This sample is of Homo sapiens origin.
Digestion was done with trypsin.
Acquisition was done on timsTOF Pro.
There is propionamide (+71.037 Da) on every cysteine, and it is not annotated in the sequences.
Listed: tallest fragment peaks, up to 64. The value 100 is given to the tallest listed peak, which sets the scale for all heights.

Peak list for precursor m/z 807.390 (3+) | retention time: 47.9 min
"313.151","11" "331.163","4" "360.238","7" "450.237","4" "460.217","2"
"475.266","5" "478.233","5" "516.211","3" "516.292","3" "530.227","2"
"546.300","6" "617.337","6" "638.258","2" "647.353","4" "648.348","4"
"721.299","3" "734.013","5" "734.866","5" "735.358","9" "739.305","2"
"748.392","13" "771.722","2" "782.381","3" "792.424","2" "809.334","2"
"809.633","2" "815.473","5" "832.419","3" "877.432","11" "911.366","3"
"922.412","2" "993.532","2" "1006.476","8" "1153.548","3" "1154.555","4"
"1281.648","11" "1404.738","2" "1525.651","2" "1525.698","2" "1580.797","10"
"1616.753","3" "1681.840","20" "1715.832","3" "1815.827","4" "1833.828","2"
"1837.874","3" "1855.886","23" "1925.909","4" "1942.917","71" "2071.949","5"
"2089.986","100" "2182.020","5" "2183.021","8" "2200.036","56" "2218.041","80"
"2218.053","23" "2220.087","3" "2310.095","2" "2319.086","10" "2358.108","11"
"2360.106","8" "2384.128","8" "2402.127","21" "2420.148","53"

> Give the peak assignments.
360.238: y3 +GRK; 475.266: y4 +D; 546.300: y5 +A; 647.353: y6 +T; 748.392: y7 +T; 877.432: y8 +E; 1006.476: y9 +E; 1153.548: y10 +F; 1281.648: y11 +K; 1580.797: y14 +LGE; 1681.840: y15 +T; 1855.886: y16 +C; 1942.917: y17 +S; 2089.986: y18 +F; 2218.041: y19 +Q; 2319.086: y20 +T; 331.163: b3 +TTQ; 478.233: b4 +F; 739.305: b6 +SC; 782.381: y14-NH3++; 832.419: y15-H2O++; 1837.874: y16-H2O; 1925.909: y17-NH3; 2071.949: y18-H2O; 2200.036: y19-H2O; 313.151: b3-H2O; 460.217: b4-H2O; 721.299: b6-H2O; 1525.698: b13-H2O; 450.237: a4; 2420.148: p; 1154.555: y10 isotope

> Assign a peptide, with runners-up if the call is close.
1. TTQFSCTLGEKFEETTADGRK, 99%

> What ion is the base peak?
The signal at m/z 2089.986 is annotated y18: the last 18 residues (FSCTLGEKFEETTADGRK), charge 1+.

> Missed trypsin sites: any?
No cut occurred after K11 and R20, so the count is 2.

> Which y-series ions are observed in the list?
y3, y4, y5, y6, y7, y8, y9, y10, y11, y14, y15, y16, y17, y18, y19 and y20.

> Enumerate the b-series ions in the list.
b3, b4 and b6.